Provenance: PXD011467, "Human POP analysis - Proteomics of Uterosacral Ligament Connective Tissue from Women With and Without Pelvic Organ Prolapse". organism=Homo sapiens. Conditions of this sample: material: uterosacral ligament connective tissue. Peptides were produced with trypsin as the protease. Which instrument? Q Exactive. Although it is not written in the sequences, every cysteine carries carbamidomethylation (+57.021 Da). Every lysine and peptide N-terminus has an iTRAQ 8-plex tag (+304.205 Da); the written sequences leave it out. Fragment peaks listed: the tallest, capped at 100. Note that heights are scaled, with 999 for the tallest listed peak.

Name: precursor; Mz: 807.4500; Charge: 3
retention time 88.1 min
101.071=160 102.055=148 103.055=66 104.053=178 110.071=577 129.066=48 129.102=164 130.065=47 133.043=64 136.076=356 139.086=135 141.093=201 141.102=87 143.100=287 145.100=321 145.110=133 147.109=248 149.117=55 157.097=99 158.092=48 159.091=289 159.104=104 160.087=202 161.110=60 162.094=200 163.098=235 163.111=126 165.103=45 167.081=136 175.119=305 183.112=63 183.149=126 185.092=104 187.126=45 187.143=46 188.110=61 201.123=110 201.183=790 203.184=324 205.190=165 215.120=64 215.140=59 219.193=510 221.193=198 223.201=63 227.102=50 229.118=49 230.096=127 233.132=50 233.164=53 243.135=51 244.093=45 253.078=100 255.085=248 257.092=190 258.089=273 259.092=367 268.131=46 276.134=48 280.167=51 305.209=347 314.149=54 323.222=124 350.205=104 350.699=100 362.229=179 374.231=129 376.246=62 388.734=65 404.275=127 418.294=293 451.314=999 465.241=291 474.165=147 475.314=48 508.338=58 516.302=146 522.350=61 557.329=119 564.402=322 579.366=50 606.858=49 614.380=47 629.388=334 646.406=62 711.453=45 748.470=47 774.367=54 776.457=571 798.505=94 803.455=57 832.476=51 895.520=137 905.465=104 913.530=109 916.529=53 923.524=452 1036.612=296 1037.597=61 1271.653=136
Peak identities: y(1) +K 451.314; y(2) +I 564.402; y(3) +F 711.453; y(4) +S 798.505; y(5) +D 913.530; y(8) +PCT 1271.653; b(1) +G 362.229; b(3) +PG 516.302; b(4) +L 629.388; b(5) +F 776.457; b(6) +F 923.524; b(7) +I 1036.612; y(5)-H2O 895.520; PCTD internal 474.165; immonium C(cam) 133.043; cleaved tag 305.209
Proposed sequence: GPGLFFILPCTDSFIK
Confidence: very strong, 99%
Could also be: nothing close
Chemical formula: C101[13C]14H178N24[15N]2O28S; Calculated monoisotopic mass: 2419.3435 Da; Bond coverage: 12 of 15; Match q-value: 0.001; Residues the ladder does not order: P2-G3, P9-T11